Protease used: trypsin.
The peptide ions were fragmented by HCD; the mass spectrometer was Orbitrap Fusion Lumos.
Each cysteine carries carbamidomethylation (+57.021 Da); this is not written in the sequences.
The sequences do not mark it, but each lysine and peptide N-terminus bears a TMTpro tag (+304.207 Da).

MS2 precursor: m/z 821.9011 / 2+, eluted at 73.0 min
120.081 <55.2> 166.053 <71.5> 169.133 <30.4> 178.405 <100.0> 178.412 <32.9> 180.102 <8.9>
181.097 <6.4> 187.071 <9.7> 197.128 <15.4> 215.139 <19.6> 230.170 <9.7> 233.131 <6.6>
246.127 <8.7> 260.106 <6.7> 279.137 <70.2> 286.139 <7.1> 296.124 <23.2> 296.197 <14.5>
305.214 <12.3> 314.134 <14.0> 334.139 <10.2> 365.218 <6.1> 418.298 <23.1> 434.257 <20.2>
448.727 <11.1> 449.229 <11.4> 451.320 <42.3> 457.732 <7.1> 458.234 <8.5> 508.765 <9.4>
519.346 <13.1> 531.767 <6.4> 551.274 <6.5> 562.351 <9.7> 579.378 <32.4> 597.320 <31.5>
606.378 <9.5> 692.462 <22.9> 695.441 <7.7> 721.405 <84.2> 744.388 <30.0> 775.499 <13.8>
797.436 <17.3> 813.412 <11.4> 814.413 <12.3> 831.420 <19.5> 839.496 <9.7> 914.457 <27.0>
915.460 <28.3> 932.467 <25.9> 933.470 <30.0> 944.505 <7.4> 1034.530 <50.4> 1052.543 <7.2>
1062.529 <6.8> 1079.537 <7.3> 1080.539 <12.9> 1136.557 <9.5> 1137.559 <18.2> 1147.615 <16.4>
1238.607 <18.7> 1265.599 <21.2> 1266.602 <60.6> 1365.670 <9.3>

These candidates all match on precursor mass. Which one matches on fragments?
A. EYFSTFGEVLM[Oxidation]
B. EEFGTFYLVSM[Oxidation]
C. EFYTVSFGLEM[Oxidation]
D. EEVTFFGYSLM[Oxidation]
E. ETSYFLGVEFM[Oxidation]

Candidate A.

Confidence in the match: very strong
Ions assigned: y1 166.053; y2 279.137; b1 434.257; b2 597.320; b3 744.388; b4 831.420; b5 932.467; b6 1079.537; b7 1136.557; b8 1265.599; y2-64 215.139; b4-18 813.412; b5-18 914.457; int GEV 286.139; int FGE 334.139; imm. F 120.081; intact tag 305.214; b5-18 isotope 915.460; b5 isotope 933.470